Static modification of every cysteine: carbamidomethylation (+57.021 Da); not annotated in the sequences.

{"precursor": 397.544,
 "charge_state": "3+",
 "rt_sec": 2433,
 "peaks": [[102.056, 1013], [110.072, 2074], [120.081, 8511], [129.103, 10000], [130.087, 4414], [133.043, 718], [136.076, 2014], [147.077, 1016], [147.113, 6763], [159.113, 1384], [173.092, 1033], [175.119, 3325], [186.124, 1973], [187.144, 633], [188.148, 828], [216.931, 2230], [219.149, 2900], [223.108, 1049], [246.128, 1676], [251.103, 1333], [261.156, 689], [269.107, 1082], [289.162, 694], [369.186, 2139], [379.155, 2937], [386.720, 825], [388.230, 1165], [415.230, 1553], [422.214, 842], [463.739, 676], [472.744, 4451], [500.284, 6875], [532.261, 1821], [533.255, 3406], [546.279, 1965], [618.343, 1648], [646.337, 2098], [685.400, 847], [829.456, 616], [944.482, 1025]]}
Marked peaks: 175.119 y1, 546.279 y4, 532.261 b4, 102.056 E immonium, 120.081 F immonium
Hits:
1. QQQFLEELR [weak, 50%]
2. ETPAAFPDTIK at M+1 [very weak, 10%]
More than one sequence is compatible with the scan.
Precursor neutral mass: 1189.610 Da

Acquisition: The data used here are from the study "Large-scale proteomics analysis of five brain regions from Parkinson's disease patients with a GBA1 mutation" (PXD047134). Source organism: Homo sapiens. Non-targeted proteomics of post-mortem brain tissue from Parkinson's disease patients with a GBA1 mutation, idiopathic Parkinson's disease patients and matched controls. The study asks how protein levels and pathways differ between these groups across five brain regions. Sample conditions: material: brain tissue; clinical group: idiopathic Parkinson's disease. The proteins were cleaved with trypsin. Fragmentation was carried out by HCD, with Q Exactive HF as the instrument.